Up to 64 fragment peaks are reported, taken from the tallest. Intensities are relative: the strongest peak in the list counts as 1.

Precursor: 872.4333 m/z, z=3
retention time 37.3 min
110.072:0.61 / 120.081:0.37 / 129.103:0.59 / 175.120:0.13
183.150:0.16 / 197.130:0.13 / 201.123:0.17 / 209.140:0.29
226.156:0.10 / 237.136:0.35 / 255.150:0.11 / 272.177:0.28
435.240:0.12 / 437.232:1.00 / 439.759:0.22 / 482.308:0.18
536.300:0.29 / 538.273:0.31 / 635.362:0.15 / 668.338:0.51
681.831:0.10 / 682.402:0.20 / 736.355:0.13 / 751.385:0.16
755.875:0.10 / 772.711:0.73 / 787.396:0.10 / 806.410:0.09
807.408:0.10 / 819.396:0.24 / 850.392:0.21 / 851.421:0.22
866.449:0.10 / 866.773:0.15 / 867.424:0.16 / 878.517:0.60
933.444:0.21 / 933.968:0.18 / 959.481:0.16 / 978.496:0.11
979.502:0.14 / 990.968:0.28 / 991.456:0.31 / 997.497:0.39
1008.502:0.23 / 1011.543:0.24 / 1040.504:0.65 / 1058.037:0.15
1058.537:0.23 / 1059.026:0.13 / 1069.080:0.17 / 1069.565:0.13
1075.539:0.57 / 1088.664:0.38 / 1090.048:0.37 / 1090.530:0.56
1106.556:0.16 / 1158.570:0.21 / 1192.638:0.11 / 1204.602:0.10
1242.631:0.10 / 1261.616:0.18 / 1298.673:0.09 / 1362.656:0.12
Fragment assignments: 110.072: H immonium, 120.081: F immonium, 175.120: y(1), 209.140: int(HV-CO), 226.156: int(PK), 237.136: int(HV), 272.177: a(2), 435.240: y(3), 437.232: b(3), 536.300: b(4), 538.273: y(8)++, 635.362: b(5), 681.831: y(11)++, 736.355: y(5), 772.711: y(20)+++, 819.396: b(15)++, 850.392: y(6), 933.444: y(16)++, 978.496: b(8), 990.968: y(17)++, 1008.502: y(18)-CH4SO++, 1011.543: y(8)-CH4SO, 1040.504: y(18)++, 1058.037: y(19)-CH4SO++, 1058.537: y(19)-CH4SO++ iso1, 1075.539: y(8), 1090.048: y(19)++, 1106.556: b(10), 1158.570: y(20)++, 1261.616: y(10), 1362.656: y(11)
Call: WLHVVDLDGAFTGEPKNWDM[+15.9949]IR
Estimated confidence: secure, 99%
Also possible: none in contention
PTMs: oxidation on M20
Formula: C119H175N31O34S
Mass error: +5.4 ppm
Backbone bonds with an ion: 15 of 21

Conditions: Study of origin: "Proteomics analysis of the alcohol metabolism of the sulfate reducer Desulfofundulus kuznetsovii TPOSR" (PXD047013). In terms of species, the sample is from Desulfofundulus sp. TPOSR. Cell pellets sonicated in Tris-HCl, reduced (DTT), denatured (urea), alkylated (acrylamide), protein aggregation capture on magnetic beads, trypsin digestion, C8 cleanup; nanoLC C18 50 min gradient, Orbitrap Exploris 480 MS/MS, label-free quantification. Experimental condition: strain: TPOSR (DSM 110707); genome: GCF_011393055.1; material: cells; treatment: lactate (20 mM) as electron donor; time: mid-exponential phase. Peptides were produced with trypsin as the protease. How were the spectra acquired? On Orbitrap Exploris 480, using HCD.